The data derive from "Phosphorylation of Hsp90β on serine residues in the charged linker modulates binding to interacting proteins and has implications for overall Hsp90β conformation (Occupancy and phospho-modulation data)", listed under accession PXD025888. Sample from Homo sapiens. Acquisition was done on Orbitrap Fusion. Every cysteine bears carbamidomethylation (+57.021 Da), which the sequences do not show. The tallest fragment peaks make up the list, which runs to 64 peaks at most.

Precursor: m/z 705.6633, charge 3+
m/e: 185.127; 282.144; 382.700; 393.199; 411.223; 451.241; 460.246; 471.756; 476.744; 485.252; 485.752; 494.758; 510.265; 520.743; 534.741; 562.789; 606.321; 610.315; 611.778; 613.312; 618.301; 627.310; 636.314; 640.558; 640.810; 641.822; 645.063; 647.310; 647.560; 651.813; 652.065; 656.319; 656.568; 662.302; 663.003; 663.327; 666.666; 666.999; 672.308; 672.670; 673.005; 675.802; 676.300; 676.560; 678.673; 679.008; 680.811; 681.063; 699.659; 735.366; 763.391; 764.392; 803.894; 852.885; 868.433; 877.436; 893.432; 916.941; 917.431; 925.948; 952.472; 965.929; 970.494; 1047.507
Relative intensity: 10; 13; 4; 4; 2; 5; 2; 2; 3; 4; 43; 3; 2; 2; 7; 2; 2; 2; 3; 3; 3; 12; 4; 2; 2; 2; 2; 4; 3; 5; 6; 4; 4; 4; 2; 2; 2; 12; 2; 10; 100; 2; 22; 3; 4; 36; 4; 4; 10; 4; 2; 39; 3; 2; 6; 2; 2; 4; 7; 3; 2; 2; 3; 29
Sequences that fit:
#1 R[+10.0083]DGPGLER[+10.0083]S[+79.9663]PGEPGGAAPER[+10.0083]: 99%
Modified residues: a heavy SILAC label on R1, a heavy SILAC label on R8, phosphorylation on S9 and a heavy SILAC label on R20 | Molecular formula: C64[13C]18H134N17[15N]12O33P | Calculated mass: 2113.9685 Da | Precursor error: -0.2 ppm | Matched intensity: 68% | Bonds covered: 10 of 19 | Source protein: NAD-dependent protein deacetylase sirtuin-1 (SIRT1, Q96EB6) | Protein positions: 39-58 | Taxon: Homo sapiens | Measured neutral mass: 2113.968 Da | Residues whose order the peaks leave open: R1-D2, G3-L6, P10-G11, P13-G14, G15-A17, P18-E19
Annotated peaks: 185.13 y(1), 282.14 b(2), 382.70 y(8)^2+, 411.22 y(3), 451.24 b(8)^2+, 485.75 b(9)-H3PO4^2+, 534.74 b(9)^2+, 562.79 b(11)-H3PO4^2+, 606.32 b(6), 610.32 y(6), 611.78 b(11)^2+, 627.31 b(12)-H3PO4^2+, 641.82 y(13)-H3PO4^2+, 673.01 p-H3PO4^3+, 676.30 b(12)^2+, 699.66 p-H2O^3+, 735.37 b(7), 764.39 y(8), 803.89 b(17)-H3PO4^2+, 852.89 b(17)^2+, 868.43 y(18)-H3PO4^2+, 893.43 y(9), 916.94 b(19)-H3PO4^2+, 917.43 y(18)^2+, 925.95 y(19)-H3PO4^2+, 965.93 b(19)^2+, 970.49 b(9)-H3PO4, 1047.51 y(11)